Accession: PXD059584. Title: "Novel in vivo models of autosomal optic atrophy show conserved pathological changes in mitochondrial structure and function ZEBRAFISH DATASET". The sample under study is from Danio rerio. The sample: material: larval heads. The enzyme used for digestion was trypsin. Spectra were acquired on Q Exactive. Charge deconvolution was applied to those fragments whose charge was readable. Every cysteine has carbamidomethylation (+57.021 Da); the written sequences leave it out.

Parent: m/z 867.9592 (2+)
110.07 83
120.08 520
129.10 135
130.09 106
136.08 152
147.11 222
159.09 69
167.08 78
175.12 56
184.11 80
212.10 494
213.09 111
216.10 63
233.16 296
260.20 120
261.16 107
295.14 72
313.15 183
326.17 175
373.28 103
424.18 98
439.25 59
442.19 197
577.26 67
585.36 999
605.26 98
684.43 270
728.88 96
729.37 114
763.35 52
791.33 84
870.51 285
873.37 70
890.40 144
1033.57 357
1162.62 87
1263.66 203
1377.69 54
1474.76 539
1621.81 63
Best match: IFPNTEYWVPDLLK [0.99]
Mods: none
Molecular formula: C85H123N17O22
Intensity explained: 90%
Cleavages seen: 11 of 13
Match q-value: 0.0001
Source protein: Titin isoform X1 (ttn.2, A0AC58GHF7)
Residues: 15762-15775
Protein's organism: Danio rerio
Residues the ladder does not order: I1-F2, P10-D11
Marked peaks: 120.08 (F immonium); 129.10 (y1-H2O); 130.09 (y1-NH3); 136.08 (Y immonium); 147.11 (y1); 159.09 (W immonium); 184.11 (internal-PN-CO); 212.10 (internal-PN); 213.09 (internal-PD); 216.10 (internal-NT); 233.16 (a2); 260.20 (y2); 261.16 (b2); 295.14 (internal-PNT-H2O); 313.15 (internal-PNT); 326.17 (internal-PDL); 373.28 (y3); 439.25 (internal-PDLL); 442.19 (internal-PNTE); 585.36 (y5); 605.26 (internal-PNTEY); 684.43 (y6); 728.88 (y12-H2O 2+); 729.37 (y12-NH3 2+); 791.33 (internal-PNTEYW); 870.51 (y7); 1033.57 (y8); 1162.62 (y9); 1263.66 (y10); 1377.69 (y11); 1474.76 (y12)